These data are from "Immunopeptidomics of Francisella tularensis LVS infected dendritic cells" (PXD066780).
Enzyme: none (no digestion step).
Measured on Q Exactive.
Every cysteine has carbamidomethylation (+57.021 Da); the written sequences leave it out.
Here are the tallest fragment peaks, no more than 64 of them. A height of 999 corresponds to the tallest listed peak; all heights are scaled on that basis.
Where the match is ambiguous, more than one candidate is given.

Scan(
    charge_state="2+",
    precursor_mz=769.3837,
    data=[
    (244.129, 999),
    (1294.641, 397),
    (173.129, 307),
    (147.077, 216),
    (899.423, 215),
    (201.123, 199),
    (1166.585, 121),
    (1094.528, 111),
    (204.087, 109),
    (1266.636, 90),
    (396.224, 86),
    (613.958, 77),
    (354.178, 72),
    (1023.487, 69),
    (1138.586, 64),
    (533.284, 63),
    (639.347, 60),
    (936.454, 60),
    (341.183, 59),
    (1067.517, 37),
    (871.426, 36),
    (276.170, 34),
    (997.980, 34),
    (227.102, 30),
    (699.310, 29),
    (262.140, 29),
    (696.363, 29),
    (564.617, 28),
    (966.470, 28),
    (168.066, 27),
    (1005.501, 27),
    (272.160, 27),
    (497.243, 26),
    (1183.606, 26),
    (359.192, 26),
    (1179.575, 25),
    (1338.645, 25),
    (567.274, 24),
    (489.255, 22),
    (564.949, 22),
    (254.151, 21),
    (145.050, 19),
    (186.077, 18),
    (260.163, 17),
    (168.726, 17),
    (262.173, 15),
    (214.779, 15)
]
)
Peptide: SIASSSSAAHPAVQPQ
Assignment confidence: 0.99
Could also be: none found
Modified residues: none; Calculated monoisotopic mass: 1536.7532 Da; Precursor mass error: -0.3 ppm; Source protein: TFG protein (Tfg, Q9Z1A1); Protein positions: 210-225; Stretches of unproven order: S1-I2, S5-H10, P11-A12
Peaks accounted for: 147.077 -> y1, 173.129 -> a2, 201.123 -> b2, 227.102 -> y2-NH3, 244.129 -> y2, 254.151 -> b3-H2O, 272.160 -> b3, 341.183 -> b4-H2O, 354.178 -> y3-H2O, 359.192 -> b4, 396.224 -> int(PAVQ), 639.347 -> y6, 871.426 -> a10, 899.423 -> b10, 1067.517 -> b12, 1138.586 -> a13, 1166.585 -> b13, 1179.575 -> y12, 1294.641 -> b14